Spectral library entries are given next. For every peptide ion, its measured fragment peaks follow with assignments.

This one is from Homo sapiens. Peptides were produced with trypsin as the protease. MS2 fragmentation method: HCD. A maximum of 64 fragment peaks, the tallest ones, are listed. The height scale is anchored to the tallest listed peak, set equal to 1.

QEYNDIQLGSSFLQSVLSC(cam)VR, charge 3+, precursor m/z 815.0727
101.071  0.18 "a1" / 110.071  0.23 / 120.081  1.00 "imm F" / 129.102  0.30 / 130.086  0.07
136.076  0.42 "imm Y" / 147.112  0.11 / 157.134  0.06 / 175.119  0.44 "y1" / 183.113  0.07 "LS-H2O internal"
183.150  0.06 / 197.128  0.11 / 199.180  0.06 / 200.140  0.07 / 201.124  0.10 "LS internal"
214.154  0.07 "IQ-CO internal" / 215.139  0.07 / 223.156  0.06 / 227.102  0.06 / 228.133  0.11
229.117  0.11 "DI internal" / 233.163  0.07 / 242.149  0.09 "IQ internal" / 243.133  0.08 / 245.093  0.06
251.149  0.07 / 255.145  0.06 / 263.102  0.06 / 272.170  0.11 / 283.144  0.16
302.113  0.57 / 311.138  0.07 / 329.183  0.06 "LQS internal" / 348.189  0.06 "SFL internal" / 355.066  0.09
373.149  0.39 / 393.144  0.06 / 434.216  0.09 "y3" / 486.232  0.06 / 521.247  0.31 "y4"
531.242  0.05 / 531.748  0.06 / 532.287  0.63 / 535.210  0.06 "b4" / 607.236  0.08
614.356  0.09 / 631.349  0.08 / 633.211  0.07 "b5-NH3" / 634.334  0.37 "y5" / 650.245  0.06 "b5"
733.395  0.19 "y6" / 744.441  0.07 / 749.333  0.08 / 763.313  0.06 "b6" / 807.312  0.06
820.428  0.28 "y7" / 823.431  0.06 / 891.376  0.09 "b7" / 948.490  0.37 "y8" / 974.882  0.07
1051.549  0.11 / 1061.562  0.11 "y9" / 1597.657  0.06 / 2179.178  0.06
Probability correct: 99%

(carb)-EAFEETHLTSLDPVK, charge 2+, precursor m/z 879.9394
102.055  0.12 "imm E" / 110.071  0.26 "imm H" / 120.081  0.42 "imm F" / 129.102  0.23 "y1-H2O" / 130.086  0.29 "y1-NH3"
145.061  0.12 "a1" / 147.113  0.58 "y1" / 169.133  0.35 "PV-CO internal" / 173.055  0.54 "b1" / 191.118  0.08 "AF-CO internal"
197.128  0.21 "PV internal" / 201.087  0.06 / 213.087  0.04 "DP internal" / 214.119  0.05 / 215.139  0.04 "LT internal"
219.113  0.08 "AF internal" / 223.155  0.04 "HL-CO internal" / 239.114  0.09 "TH internal" / 244.093  0.62 "b2" / 246.181  0.18 "y2"
249.123  0.04 "FE-CO internal" / 251.150  0.11 "HL internal" / 259.092  0.07 "EE internal" / 277.118  0.18 "FE internal" / 343.234  1.00 "y3"
348.155  0.10 "AFE internal" / 352.198  0.12 "THL internal" / 361.187  0.04 / 363.166  0.05 "a3" / 368.156  0.06 "ETH internal"
374.135  0.06 / 391.161  0.17 "b3" / 406.161  0.05 "FEE internal" / 453.246  0.04 "THLT internal" / 458.261  0.10 "y4"
477.198  0.04 "AFEE internal" / 481.241  0.04 "ETHL internal" / 497.199  0.03 "EETH internal" / 520.204  0.08 "b4" / 582.288  0.04
610.283  0.05 / 649.248  0.03 "b5" / 658.377  0.10 "y6" / 667.341  0.21 / 757.351  0.04
759.425  0.22 "y7" / 768.389  0.11 / 826.340  0.04 / 828.387  0.04 / 844.347  0.04
869.342  0.05 "b7-H2O" / 870.331  0.04 / 872.509  0.16 "y8" / 887.354  0.08 "b7" / 897.432  0.08
957.429  0.04 / 1000.437  0.05 "b8" / 1008.461  0.04 / 1009.567  0.12 "y9" / 1026.473  0.08
1110.614  0.08 "y10" / 1173.542  0.05 / 1239.656  0.06 "y11" / 1244.574  0.04
Probability correct: 99%